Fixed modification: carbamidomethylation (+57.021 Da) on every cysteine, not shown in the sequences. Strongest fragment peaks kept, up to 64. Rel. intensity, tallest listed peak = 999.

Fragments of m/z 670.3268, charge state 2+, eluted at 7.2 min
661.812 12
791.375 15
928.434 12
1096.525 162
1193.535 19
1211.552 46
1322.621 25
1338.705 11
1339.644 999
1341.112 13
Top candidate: KDPAHDEESALK
Conf.: strong, 90%
Monoisotopic mass: 1338.6416 Da | Mass error: -1.9 ppm | Explained intensity: 96% | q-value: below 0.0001 | From protein: DNA-directed RNA polymerase subunit beta (rpoB, B2UQY2) | Position in protein: 285-296 | Protein's organism: Akkermansia muciniphila | Observed mass: 1338.639 Da | Order taken from the database: P3-A4, D6-L11
Annotated peaks: precursor at 1339.64, y10 at 1096.53, y11 at 1211.55, b11 at 1193.54, y7 at 791.38, y8 at 928.43, precursor-NH3^2 at 661.81

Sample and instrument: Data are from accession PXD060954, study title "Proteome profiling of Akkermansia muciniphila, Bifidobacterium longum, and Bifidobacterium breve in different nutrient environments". The sample was prepared from Akkermansia muciniphila ATCC BAA-835. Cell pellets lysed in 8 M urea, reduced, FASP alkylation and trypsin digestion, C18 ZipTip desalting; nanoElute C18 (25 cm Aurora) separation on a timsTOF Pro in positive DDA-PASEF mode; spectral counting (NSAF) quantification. Sample conditions: strain: ATCC BAA-835; treatment: monoculture; medium: BHI base medium; material: cell pellet; time: 24 h. The proteins were cleaved with trypsin. Tandem mass spectra were obtained on timsTOF Pro.